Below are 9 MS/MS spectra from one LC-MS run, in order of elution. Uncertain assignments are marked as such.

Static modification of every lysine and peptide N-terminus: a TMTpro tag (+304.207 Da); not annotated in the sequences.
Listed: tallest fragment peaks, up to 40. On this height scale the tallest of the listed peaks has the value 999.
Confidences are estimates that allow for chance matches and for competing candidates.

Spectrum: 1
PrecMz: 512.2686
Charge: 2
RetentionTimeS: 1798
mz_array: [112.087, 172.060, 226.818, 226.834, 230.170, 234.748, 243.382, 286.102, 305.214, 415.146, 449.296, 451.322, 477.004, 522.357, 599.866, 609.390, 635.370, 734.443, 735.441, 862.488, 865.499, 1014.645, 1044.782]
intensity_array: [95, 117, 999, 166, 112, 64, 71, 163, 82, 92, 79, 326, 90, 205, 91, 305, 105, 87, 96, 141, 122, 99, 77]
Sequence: no peptide assigned

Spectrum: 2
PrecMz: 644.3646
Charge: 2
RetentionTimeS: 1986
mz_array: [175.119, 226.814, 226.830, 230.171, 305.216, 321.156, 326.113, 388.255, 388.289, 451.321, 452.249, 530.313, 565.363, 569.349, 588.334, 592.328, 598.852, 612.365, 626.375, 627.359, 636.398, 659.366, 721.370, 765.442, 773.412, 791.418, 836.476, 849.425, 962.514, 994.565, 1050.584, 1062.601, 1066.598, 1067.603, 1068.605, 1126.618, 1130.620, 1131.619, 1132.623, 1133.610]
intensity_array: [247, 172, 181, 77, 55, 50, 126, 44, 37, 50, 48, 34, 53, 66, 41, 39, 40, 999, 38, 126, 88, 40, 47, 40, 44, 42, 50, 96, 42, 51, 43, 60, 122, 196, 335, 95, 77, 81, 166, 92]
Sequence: unassigned

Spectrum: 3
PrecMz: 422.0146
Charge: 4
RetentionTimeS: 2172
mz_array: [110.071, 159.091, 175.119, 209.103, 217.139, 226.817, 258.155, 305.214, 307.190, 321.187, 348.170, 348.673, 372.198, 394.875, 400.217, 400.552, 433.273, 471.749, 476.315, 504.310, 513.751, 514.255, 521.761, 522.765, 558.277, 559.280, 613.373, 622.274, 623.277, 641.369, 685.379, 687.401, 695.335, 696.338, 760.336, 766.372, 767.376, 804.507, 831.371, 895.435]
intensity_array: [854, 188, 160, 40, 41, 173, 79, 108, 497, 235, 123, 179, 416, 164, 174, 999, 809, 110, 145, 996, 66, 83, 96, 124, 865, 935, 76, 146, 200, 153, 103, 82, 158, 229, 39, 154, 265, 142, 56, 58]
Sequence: not identified

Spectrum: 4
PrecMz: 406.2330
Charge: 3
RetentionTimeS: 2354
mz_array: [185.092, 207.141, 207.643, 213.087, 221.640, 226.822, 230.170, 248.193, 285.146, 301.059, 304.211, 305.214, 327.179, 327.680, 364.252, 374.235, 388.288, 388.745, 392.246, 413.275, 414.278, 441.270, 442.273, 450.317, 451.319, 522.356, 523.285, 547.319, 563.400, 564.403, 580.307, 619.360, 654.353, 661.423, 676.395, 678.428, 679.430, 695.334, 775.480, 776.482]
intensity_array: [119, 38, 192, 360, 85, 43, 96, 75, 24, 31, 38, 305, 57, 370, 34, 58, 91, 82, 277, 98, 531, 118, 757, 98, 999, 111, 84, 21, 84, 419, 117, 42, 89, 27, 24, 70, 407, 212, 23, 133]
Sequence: not identified

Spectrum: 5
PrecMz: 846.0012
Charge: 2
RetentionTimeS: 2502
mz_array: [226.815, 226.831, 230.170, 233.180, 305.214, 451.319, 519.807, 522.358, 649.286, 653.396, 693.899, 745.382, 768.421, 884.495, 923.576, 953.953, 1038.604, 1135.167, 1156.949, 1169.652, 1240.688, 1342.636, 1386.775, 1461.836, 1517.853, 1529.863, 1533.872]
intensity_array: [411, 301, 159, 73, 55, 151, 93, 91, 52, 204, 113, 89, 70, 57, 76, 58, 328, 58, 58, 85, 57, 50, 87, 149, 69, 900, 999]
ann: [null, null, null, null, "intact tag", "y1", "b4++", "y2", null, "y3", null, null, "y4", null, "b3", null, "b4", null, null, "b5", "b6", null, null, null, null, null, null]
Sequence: GEKDMAK (confidence 75%)

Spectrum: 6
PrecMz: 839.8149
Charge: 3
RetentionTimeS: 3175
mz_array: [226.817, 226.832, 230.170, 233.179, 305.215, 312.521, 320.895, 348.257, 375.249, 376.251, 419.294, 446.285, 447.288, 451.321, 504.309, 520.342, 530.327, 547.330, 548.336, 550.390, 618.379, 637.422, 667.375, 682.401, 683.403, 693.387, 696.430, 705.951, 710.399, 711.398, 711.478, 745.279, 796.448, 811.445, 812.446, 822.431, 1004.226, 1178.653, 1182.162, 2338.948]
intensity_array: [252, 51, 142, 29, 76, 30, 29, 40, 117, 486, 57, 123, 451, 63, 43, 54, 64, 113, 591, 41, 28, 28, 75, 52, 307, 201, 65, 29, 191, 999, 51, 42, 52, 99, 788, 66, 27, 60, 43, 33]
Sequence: unidentified

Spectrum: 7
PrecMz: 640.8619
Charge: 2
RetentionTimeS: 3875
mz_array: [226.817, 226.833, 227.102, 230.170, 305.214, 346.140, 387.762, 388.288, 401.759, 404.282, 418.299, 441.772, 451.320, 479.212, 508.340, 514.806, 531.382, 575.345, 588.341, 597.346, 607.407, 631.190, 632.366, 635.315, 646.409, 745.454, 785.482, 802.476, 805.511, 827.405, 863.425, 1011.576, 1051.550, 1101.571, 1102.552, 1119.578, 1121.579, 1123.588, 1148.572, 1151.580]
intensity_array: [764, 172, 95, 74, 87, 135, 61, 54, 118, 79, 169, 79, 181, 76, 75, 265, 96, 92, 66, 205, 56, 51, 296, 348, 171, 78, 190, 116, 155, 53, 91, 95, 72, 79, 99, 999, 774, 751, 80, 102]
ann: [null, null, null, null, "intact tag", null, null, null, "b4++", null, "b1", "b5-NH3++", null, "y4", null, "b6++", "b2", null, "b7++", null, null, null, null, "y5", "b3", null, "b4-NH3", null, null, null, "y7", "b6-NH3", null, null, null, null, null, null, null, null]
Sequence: ILDRPEFS (confidence 90%)
Theoretical neutral mass: 1279.7097 Da; Intensity explained: 24%; Protein's organism: Bdellovibrio bacteriovorus

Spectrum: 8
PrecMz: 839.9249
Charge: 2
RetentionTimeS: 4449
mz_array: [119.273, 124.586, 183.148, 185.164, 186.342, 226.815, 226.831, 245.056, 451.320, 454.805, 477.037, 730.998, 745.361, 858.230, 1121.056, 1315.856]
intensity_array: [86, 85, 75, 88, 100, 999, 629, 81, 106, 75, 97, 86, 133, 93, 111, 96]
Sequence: unassigned

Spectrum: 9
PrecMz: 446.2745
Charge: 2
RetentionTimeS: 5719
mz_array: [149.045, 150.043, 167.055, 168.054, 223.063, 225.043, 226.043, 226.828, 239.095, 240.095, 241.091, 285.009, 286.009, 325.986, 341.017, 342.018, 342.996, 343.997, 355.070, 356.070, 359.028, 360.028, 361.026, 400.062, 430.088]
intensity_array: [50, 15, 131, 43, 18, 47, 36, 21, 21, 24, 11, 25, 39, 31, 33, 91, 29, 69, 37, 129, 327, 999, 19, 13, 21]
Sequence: no confident match

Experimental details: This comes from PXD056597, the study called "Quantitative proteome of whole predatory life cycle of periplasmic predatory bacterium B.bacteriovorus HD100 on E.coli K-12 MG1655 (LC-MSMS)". Sample species: Bdellovibrio bacteriovorus HD100. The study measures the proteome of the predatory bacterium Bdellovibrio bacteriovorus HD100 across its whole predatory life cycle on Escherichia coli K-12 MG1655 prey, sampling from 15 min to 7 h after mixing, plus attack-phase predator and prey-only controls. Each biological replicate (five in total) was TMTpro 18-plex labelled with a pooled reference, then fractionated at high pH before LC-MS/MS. Conditions of this sample: strain: HD100 and K-12 MG1655; material: cell pellet; genotype: wild type; medium: Ca/HEPES buffer. Enzyme: trypsin. Acquisition was done on Orbitrap Fusion Lumos.